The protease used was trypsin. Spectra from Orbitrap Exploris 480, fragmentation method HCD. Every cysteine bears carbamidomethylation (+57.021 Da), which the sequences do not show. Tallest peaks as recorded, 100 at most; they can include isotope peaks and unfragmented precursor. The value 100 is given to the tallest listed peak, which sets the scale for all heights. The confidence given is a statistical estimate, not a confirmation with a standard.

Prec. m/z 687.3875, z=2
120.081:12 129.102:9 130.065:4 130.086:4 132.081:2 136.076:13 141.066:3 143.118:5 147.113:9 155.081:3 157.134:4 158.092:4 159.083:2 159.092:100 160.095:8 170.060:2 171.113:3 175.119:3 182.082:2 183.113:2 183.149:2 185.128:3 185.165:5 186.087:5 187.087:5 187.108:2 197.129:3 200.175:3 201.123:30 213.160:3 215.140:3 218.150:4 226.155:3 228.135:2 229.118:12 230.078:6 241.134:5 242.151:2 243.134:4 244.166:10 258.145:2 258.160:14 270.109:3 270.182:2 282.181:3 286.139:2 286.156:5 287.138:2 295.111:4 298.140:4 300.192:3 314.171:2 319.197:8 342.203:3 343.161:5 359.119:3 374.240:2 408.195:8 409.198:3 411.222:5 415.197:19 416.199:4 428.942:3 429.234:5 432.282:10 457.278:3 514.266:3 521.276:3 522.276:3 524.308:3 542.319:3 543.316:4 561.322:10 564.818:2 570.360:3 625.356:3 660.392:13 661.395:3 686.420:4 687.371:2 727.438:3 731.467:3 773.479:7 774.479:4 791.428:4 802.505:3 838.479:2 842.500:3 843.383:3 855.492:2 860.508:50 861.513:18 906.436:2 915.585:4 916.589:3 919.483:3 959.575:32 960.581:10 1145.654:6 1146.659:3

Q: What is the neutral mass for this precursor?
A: Neutral mass: 1372.760 Da; formula: (m/z − 1.00728) × 2.

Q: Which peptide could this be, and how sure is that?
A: DLWVSLVELTAK (confident, 99%)

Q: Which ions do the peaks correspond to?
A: [(129.102, "y1-H2O"), (130.086, "y1-NH3"), (147.113, "y1"), (159.092, "imm. W"), (160.095, "imm. W M+1"), (185.165, "internal LV-CO"), (187.108, "internal VS"), (197.129, "internal LT-H2O"), (201.123, "a2"), (213.160, "internal LV"), (215.140, "internal LT"), (218.150, "y2"), (229.118, "b2"), (243.134, "internal EL"), (258.160, "internal WV-CO"), (282.181, "internal VSL-H2O"), (286.156, "internal WV"), (300.192, "internal VSL"), (319.197, "y3"), (342.203, "internal LVE"), (415.197, "b3"), (416.199, "b3 M+1"), (429.234, "internal SLVE"), (432.282, "y4"), (514.266, "b4"), (543.316, "y5-H2O"), (561.322, "y5"), (564.818, "y10-NH3++"), (660.392, "y6"), (661.395, "y6 M+1"), (773.479, "y7"), (774.479, "y7 M+1"), (842.500, "y8-H2O"), (860.508, "y8"), (861.513, "y8 M+1"), (959.575, "y9"), (960.581, "y9 M+1"), (1145.654, "y10"), (1146.659, "y10 M+1")]

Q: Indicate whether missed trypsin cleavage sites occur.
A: No site was missed.

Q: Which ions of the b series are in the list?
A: b2, b3 and b4.

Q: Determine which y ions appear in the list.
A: y1, y2, y3, y4, y5, y6, y7, y8, y9 and y10.